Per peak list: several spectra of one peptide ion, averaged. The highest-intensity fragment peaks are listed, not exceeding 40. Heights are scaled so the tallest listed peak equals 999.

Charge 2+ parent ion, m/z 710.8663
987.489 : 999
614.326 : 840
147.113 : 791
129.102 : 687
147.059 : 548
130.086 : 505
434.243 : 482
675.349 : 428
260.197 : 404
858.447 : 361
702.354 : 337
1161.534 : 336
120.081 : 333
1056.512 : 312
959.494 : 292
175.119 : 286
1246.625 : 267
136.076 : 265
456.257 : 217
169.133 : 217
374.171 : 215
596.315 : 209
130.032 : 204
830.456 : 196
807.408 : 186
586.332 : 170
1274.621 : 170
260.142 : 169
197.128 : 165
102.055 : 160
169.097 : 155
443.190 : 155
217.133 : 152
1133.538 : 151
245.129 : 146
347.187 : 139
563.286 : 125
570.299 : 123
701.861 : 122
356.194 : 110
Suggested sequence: RAVEGTPFEC[Propionamide]LK, probability 0.99
Mods: propionamide on C10 | Molecular formula: C62H101N17O19S | Bonds covered: 7 of 11 | Source protein: Large ribosomal subunit protein uL10 (rplJ, P0A7J3) | Position in protein: 62-73 | Taxon: Escherichia coli
Peaks accounted for:
m/z 102.055: E immonium
m/z 120.081: F immonium
m/z 129.102: y1-H2O+
m/z 130.086: y1-NH3+
m/z 147.113: y1+
m/z 217.133: int. PF-CO
m/z 245.129: int. PF
m/z 260.197: y2+
m/z 347.187: b7-H2O++
m/z 356.194: b7++
m/z 374.171: int. PFE
m/z 434.243: y3+
m/z 456.257: b4+
m/z 563.286: y4+
m/z 586.332: a6+
m/z 596.315: b6-H2O+
m/z 614.326: b6+
m/z 701.861: precursor-H2O++
m/z 702.354: precursor-NH3++
m/z 807.408: y6+
m/z 830.456: a8+
m/z 858.447: b8+
m/z 959.494: a9+
m/z 987.489: b9+
m/z 1133.538: a10+
m/z 1161.534: b10+
m/z 1246.625: y11-H2O+
m/z 1274.621: b11+

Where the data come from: Material from Escherichia coli was analysed. Ions fragmented via HCD.